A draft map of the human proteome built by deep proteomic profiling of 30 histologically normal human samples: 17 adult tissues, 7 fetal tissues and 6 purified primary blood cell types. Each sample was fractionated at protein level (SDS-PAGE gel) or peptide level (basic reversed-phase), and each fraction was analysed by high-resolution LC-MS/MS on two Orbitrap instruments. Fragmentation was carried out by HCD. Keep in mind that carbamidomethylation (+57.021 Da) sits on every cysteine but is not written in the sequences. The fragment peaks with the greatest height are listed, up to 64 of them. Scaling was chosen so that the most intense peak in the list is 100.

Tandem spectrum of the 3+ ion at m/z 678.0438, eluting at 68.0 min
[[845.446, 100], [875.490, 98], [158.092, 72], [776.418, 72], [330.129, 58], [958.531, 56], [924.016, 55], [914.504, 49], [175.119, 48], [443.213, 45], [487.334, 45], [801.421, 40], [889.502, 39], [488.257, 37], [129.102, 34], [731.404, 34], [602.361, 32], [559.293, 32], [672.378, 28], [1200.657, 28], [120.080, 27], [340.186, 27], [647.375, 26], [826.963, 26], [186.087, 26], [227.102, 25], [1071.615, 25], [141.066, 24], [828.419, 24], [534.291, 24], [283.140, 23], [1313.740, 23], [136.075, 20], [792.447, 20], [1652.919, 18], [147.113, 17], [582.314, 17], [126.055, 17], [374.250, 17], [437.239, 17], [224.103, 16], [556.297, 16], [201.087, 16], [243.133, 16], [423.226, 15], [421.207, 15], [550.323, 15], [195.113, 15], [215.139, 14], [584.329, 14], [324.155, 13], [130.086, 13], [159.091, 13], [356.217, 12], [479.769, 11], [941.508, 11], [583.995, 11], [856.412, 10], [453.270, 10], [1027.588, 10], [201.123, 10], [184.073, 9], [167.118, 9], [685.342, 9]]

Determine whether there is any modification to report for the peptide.
No modification to report.

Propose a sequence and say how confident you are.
{"NAPPPELLEIINEDIAKR": "confident, 99%"}

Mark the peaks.
158.092 a2
167.118 int(PP-CO)
175.119 y1
186.087 b2
195.113 int(PP)
215.139 int(EL-CO)
227.102 int(PE)
243.133 int(EL)
283.140 b3
324.155 int(PPE)
340.186 int(PEL)
356.217 int(ELL)
374.250 y3
421.207 int(PPPE)
423.226 y7²⁺
437.239 int(PPEL)
453.270 int(PELL)
479.769 y8²⁺
487.334 y4
534.291 int(PPPEL)
550.323 int(PPELL)
582.314 int(PELLE)
583.995 y15³⁺
584.329 y15³⁺ iso1
602.361 y5
647.375 int(PPPELL)
731.404 y6
826.963 y14²⁺
828.419 y7-NH3
845.446 y7
875.490 y15²⁺
924.016 y16²⁺
941.508 y8-NH3
958.531 y8
1071.615 y9
1200.657 y10
1313.740 y11
1652.919 y14